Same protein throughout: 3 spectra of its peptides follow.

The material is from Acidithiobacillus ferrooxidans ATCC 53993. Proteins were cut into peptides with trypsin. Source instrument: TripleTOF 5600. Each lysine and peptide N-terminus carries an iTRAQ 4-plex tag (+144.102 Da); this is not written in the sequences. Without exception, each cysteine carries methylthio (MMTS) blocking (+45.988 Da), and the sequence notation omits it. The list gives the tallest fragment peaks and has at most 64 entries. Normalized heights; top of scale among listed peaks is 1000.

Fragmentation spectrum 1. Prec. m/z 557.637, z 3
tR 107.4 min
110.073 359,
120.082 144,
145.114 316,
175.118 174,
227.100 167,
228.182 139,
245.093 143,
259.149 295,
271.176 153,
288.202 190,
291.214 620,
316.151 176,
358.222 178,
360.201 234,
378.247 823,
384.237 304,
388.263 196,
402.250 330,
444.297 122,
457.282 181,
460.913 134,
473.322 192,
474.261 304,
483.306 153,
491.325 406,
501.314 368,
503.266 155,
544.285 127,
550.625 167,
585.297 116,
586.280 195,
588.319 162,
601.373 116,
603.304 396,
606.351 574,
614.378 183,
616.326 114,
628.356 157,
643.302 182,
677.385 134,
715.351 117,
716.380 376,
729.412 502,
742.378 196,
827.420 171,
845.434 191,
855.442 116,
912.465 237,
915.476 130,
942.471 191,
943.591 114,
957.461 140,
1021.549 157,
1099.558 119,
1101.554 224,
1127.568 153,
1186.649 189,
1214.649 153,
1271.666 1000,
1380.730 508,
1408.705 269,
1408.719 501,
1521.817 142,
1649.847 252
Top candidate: VGTVLDPELEGELR
Probability correct: 0.99
Assigned peaks:
110.073 359 = n/a,
120.082 144 = n/a,
145.114 316 = n/a,
175.118 174 = y1,
227.100 167 = n/a,
228.182 139 = n/a,
245.093 143 = n/a,
259.149 295 = n/a,
271.176 153 = y2-NH3,
288.202 190 = y2,
291.214 620 = n/a,
316.151 176 = n/a,
358.222 178 = n/a,
360.201 234 = n/a,
378.247 823 = n/a,
384.237 304 = b3-H2O,
388.263 196 = n/a,
402.250 330 = b3,
444.297 122 = n/a,
457.282 181 = n/a,
460.913 134 = n/a,
473.322 192 = n/a,
474.261 304 = y4,
483.306 153 = b4-H2O,
491.325 406 = n/a,
501.314 368 = b4,
503.266 155 = n/a,
544.285 127 = n/a,
550.625 167 = n/a,
585.297 116 = y5-H2O,
586.280 195 = y5-NH3,
588.319 162 = n/a,
601.373 116 = n/a,
603.304 396 = y5,
606.351 574 = n/a,
614.378 183 = n/a,
616.326 114 = n/a,
628.356 157 = n/a,
643.302 182 = n/a,
677.385 134 = n/a,
715.351 117 = n/a,
716.380 376 = y6,
729.412 502 = b6,
742.378 196 = n/a,
827.420 171 = y7-H2O,
845.434 191 = y7,
855.442 116 = n/a,
912.465 237 = n/a,
915.476 130 = n/a,
942.471 191 = y8,
943.591 114 = n/a,
957.461 140 = n/a,
1021.549 157 = n/a,
1099.558 119 = n/a,
1101.554 224 = n/a,
1127.568 153 = n/a,
1186.649 189 = n/a,
1214.649 153 = n/a,
1271.666 1000 = n/a,
1380.730 508 = n/a,
1408.705 269 = n/a,
1408.719 501 = n/a,
1521.817 142 = n/a,
1649.847 252 = n/a

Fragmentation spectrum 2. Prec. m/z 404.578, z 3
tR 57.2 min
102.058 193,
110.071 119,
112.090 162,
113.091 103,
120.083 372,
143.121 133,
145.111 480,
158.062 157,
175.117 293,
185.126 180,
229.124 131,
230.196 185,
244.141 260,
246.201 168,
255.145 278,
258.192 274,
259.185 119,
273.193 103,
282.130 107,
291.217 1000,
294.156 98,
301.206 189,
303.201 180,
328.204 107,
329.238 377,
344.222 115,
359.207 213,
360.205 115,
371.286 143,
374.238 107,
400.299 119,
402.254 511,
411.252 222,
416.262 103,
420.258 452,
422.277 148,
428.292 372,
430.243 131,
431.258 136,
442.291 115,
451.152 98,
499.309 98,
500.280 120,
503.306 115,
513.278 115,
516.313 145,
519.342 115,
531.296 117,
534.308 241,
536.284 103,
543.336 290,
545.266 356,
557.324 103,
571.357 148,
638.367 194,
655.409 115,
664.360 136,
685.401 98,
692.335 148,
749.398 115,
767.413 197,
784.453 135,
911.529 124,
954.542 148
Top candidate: LAVENIRPR
Probability correct: 0.95
Assigned peaks:
102.058 193 = n/a,
110.071 119 = n/a,
112.090 162 = n/a,
113.091 103 = n/a,
120.083 372 = n/a,
143.121 133 = n/a,
145.111 480 = n/a,
158.062 157 = n/a,
175.117 293 = y1,
185.126 180 = n/a,
229.124 131 = n/a,
230.196 185 = a1,
244.141 260 = n/a,
246.201 168 = n/a,
255.145 278 = y2-NH3,
258.192 274 = b1,
259.185 119 = n/a,
273.193 103 = n/a,
282.130 107 = n/a,
291.217 1000 = n/a,
294.156 98 = n/a,
301.206 189 = n/a,
303.201 180 = n/a,
328.204 107 = y5++,
329.238 377 = n/a,
344.222 115 = n/a,
359.207 213 = n/a,
360.205 115 = n/a,
371.286 143 = n/a,
374.238 107 = n/a,
400.299 119 = a3,
402.254 511 = n/a,
411.252 222 = y3-NH3,
416.262 103 = n/a,
420.258 452 = n/a,
422.277 148 = n/a,
428.292 372 = b3,
430.243 131 = n/a,
431.258 136 = n/a,
442.291 115 = n/a,
451.152 98 = n/a,
499.309 98 = n/a,
500.280 120 = n/a,
503.306 115 = n/a,
513.278 115 = int. ENIR,
516.313 145 = n/a,
519.342 115 = n/a,
531.296 117 = n/a,
534.308 241 = n/a,
536.284 103 = n/a,
543.336 290 = n/a,
545.266 356 = n/a,
557.324 103 = n/a,
571.357 148 = n/a,
638.367 194 = y5-NH3,
655.409 115 = y5,
664.360 136 = n/a,
685.401 98 = n/a,
692.335 148 = n/a,
749.398 115 = n/a,
767.413 197 = y6-NH3,
784.453 135 = b6,
911.529 124 = n/a,
954.542 148 = y8

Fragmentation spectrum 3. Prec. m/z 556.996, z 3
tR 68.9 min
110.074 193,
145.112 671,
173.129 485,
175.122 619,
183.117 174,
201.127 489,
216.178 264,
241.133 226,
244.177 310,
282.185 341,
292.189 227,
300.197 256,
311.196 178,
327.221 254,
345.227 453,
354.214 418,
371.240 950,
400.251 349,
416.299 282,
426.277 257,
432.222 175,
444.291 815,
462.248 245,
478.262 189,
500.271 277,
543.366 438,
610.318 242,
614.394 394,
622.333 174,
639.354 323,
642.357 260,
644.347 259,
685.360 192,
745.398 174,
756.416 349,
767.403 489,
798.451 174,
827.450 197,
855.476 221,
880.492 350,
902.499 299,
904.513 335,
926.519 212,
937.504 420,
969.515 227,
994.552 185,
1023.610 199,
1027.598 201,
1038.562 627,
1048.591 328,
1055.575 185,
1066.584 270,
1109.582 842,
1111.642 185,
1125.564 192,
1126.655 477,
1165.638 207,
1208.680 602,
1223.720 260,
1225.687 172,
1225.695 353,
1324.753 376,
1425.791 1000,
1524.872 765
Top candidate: VTVVATGLQREPVR
Probability correct: 0.99
Assigned peaks:
110.074 193 = n/a,
145.112 671 = n/a,
173.129 485 = n/a,
175.122 619 = y1,
183.117 174 = n/a,
201.127 489 = n/a,
216.178 264 = n/a,
241.133 226 = n/a,
244.177 310 = b1,
282.185 341 = n/a,
292.189 227 = n/a,
300.197 256 = n/a,
311.196 178 = n/a,
327.221 254 = b2-H2O,
345.227 453 = b2,
354.214 418 = y3-NH3,
371.240 950 = y3,
400.251 349 = n/a,
416.299 282 = a3,
426.277 257 = b3-H2O,
432.222 175 = n/a,
444.291 815 = b3,
462.248 245 = n/a,
478.262 189 = n/a,
500.271 277 = n/a,
543.366 438 = b4,
610.318 242 = n/a,
614.394 394 = b5,
622.333 174 = n/a,
639.354 323 = y5-NH3,
642.357 260 = n/a,
644.347 259 = n/a,
685.360 192 = n/a,
745.398 174 = n/a,
756.416 349 = n/a,
767.403 489 = y6-NH3,
798.451 174 = n/a,
827.450 197 = n/a,
855.476 221 = n/a,
880.492 350 = y7-NH3,
902.499 299 = n/a,
904.513 335 = n/a,
926.519 212 = n/a,
937.504 420 = y8-NH3,
969.515 227 = n/a,
994.552 185 = n/a,
1023.610 199 = n/a,
1027.598 201 = n/a,
1038.562 627 = y9-NH3,
1048.591 328 = n/a,
1055.575 185 = y9,
1066.584 270 = n/a,
1109.582 842 = n/a,
1111.642 185 = n/a,
1125.564 192 = n/a,
1126.655 477 = y10,
1165.638 207 = n/a,
1208.680 602 = y11-NH3,
1223.720 260 = n/a,
1225.687 172 = n/a,
1225.695 353 = y11,
1324.753 376 = y12,
1425.791 1000 = y13,
1524.872 765 = n/a

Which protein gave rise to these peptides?
Cell division protein FtsZ (ftsZ, A0A2W1KUG3).

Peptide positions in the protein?
VGTVLDPELEGELR (295-308), VTVVATGLQREPVR (309-322), LAVENIRPR (323-331).

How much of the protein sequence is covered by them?
That is 37 of 387 residues, so 10%.